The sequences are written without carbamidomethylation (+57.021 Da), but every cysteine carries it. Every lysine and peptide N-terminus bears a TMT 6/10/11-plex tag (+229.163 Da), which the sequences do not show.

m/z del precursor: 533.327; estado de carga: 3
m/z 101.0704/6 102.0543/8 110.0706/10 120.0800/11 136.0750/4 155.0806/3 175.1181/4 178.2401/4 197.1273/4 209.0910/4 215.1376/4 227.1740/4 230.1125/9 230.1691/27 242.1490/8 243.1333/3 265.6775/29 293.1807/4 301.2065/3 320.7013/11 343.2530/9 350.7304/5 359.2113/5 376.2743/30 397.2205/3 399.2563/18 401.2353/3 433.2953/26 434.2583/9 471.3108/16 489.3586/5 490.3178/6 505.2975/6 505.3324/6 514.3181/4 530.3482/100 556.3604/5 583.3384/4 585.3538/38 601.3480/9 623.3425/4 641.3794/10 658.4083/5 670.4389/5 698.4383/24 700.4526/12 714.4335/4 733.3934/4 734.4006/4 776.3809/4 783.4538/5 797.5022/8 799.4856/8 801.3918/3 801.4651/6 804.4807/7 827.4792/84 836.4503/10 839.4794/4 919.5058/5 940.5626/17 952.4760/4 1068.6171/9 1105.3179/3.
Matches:
1. GNLSLSPPLNK	high
Modifications: only the fixed ones; Share of listed intensity explained: 22%; Bond coverage: 8 of 10; Taxon: Felis catus; Observed mass: 1596.959 Da; Order not fixed by the main ion series: G1-N2, P8-L9
Peak labels:
* 376.27 = y1+
* 230.17 = tag ion
* 399.26 = y5++
* 700.45 = y4+
* 601.35 = b4+
* 434.26 = y6-NH3++
* 797.50 = y5+
* 799.49 = prec++
* 801.47 = b6+
* 490.32 = y2+
* 350.73 = y4++
* 783.45 = b6-H2O+
* 714.43 = b5+
* 514.32 = b3+
* 583.34 = b4-H2O+
* 401.24 = b2+

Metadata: Organism of origin: Felis catus. Experimental condition: material: kidney cortex. Protein cleavage by trypsin. Instrument used: Orbitrap Fusion Lumos.